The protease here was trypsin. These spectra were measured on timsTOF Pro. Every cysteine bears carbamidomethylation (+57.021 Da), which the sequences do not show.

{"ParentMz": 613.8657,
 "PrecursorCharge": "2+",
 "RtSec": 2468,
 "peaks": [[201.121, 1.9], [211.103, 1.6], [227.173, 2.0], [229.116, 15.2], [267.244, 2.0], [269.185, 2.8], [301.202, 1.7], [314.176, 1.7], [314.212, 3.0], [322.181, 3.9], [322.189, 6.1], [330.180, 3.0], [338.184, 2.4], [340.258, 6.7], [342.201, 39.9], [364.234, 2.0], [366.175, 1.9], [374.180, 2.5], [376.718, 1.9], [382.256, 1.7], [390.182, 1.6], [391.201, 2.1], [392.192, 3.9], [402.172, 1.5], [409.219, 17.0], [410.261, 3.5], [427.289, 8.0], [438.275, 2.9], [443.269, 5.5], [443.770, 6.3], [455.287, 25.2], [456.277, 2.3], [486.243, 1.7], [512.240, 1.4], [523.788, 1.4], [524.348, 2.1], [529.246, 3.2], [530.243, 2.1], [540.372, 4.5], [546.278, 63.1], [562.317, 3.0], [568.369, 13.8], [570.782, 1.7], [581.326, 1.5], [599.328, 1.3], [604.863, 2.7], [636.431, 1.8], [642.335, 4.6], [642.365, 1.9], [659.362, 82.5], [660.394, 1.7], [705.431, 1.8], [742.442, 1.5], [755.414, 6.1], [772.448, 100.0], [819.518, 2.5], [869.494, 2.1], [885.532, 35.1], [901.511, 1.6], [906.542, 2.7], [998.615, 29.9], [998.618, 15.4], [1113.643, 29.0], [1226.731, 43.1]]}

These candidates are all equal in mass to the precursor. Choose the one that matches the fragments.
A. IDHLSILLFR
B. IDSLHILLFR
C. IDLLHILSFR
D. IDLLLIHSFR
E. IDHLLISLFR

IDLLLIHSFR, candidate D. Per candidate, the matched b and y ions number 5 for A, 4 for B, 11 for C, 13 for D and 6 for E.

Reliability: secure, 99%
Explained peaks:
- y6+, 772.448
- y5+, 659.362
- y4+, 546.278
- p+, 1226.731
- b3+, 342.201
- y7+, 885.532
- y8+, 998.615
- y9+, 1113.643
- b4+, 455.287
- y3+, 409.219
- b2+, 229.116
- b5+, 568.369
- a4+, 427.289
- internal LLL, 340.258
- y2+, 322.189
- y6-NH3+, 755.414
- y7++, 443.269
- y5-NH3+, 642.335
- a5+, 540.372
- y3-NH3+, 392.192
- y4-NH3+, 529.246
- p-H2O++, 604.863
- internal IHS, 338.184
- internal LIH, 364.234
- a2+, 201.121